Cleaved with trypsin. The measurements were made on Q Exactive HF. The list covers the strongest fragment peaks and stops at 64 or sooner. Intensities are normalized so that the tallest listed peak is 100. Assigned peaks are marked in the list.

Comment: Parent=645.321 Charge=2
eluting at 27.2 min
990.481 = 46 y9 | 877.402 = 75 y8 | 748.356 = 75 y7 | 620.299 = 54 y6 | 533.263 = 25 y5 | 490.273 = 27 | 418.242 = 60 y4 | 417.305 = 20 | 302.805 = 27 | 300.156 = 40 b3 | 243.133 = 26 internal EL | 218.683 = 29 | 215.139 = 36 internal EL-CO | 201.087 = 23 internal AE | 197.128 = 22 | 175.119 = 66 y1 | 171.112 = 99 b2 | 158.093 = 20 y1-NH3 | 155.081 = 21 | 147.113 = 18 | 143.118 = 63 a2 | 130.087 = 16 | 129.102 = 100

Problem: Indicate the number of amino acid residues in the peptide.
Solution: 12 residues.

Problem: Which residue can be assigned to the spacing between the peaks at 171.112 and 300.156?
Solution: The gap equals 129.044 and corresponds to glutamate (E), which has a residue mass of 129.043.

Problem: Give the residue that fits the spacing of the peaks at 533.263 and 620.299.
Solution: Gap 87.036: serine (S), residue mass 87.032.

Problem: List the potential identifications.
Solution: VAELEQSDATAR (secure)

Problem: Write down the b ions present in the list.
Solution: b2 and b3.